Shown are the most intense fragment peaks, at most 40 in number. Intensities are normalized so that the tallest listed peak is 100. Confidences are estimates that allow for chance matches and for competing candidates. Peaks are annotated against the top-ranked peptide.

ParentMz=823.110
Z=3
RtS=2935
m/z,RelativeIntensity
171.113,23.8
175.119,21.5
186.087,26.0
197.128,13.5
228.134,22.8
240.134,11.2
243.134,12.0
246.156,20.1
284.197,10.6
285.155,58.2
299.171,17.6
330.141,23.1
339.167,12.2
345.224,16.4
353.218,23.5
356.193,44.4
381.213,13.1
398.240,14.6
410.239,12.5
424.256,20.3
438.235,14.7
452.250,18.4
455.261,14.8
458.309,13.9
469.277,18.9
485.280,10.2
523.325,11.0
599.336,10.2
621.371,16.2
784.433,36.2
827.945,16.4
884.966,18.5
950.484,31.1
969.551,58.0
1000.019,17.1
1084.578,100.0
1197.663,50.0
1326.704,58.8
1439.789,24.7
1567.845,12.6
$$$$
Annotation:
175.119,y1+ +R
246.156,y2+ +A
345.224,y3+ +V
458.309,y4+ +L
621.371,y5+ +Y
784.433,y6+ +Y
969.551,y8+ +GK
485.280,y8++
1084.578,y9+ +N[Deamidated]
1197.663,y10+ +L
599.336,y10++
1326.704,y11+ +E
1439.789,y12+ +I
1567.845,y14+ +GA
827.945,y15++ +S
884.966,y16++ +N
950.484,y17++ +M
1000.019,y18++ +V
171.113,b2+ +LG
284.197,b3+ +I
398.240,b4+ +N
469.277,b5+ +A
381.213,b4-NH3+
452.250,b5-NH3+
186.087,internal NA
228.134,internal IN
243.134,internal IE
285.155,internal GIN
299.171,internal INA
330.141,internal NSGA
356.193,internal GINA
Match: LGINAVMNSGAIELN[Deamidated]GKYYLVAR
Conf.: 99%
Alternatives: -
Neutral mass: 2466.308 Da

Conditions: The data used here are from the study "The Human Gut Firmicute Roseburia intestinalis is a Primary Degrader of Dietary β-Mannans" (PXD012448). The analysed material came from Roseburia intestinalis L1-82. The study asks how the gut Firmicute Roseburia intestinalis degrades dietary β-mannans. Cultures grown on YCFA with glucose or acetylated galactoglucomannan (AcGGM) as sole carbon source were compared by label-free proteomics of gel-fractionated proteins. Sample details: strain: L1-82; genome: PRJNA30005; medium: YCFA with 0.5% acetylated galactoglucomannan; time: mid-exponential phase. Proteins were subjected to digestion with trypsin. Fragment spectra were generated by HCD and measured on Q Exactive.